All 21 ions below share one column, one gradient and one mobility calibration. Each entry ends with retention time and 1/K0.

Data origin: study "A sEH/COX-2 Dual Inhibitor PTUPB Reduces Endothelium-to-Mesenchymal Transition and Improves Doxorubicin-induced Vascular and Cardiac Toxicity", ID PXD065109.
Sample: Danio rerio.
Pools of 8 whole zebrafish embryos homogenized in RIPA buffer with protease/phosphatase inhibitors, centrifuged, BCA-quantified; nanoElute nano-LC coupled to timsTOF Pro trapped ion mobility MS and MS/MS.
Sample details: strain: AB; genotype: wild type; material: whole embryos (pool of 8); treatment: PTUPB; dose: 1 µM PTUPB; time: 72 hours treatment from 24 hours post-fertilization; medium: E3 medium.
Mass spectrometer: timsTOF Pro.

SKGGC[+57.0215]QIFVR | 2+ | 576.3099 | 25.8 min | 0.884
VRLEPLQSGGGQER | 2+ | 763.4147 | 27.7 min | 0.980
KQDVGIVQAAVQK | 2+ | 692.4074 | 28.2 min | 0.954
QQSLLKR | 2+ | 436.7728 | 20.6 min | 0.762
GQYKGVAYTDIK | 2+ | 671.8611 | 27.3 min | 0.939
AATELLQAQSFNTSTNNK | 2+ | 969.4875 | 52.7 min | 1.092
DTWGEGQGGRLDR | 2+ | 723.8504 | 25.4 min | 0.947
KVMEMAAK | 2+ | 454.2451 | 19.9 min | 0.779
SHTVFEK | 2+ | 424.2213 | 19.5 min | 0.755
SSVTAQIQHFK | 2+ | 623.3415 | 29.3 min | 0.918
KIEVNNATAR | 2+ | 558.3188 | 20.0 min | 0.841
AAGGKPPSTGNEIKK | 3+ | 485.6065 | 18.1 min | 0.791
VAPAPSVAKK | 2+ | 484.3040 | 19.2 min | 0.814
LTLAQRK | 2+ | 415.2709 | 20.1 min | 0.767
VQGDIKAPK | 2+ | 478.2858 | 19.8 min | 0.820
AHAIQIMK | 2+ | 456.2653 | 25.3 min | 0.779
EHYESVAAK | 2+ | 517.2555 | 18.4 min | 0.821
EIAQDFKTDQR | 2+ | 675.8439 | 24.2 min | 0.962
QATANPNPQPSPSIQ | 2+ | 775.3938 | 27.1 min | 0.981
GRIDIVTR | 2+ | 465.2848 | 25.2 min | 0.804
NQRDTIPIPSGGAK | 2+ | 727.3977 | 28.6 min | 0.952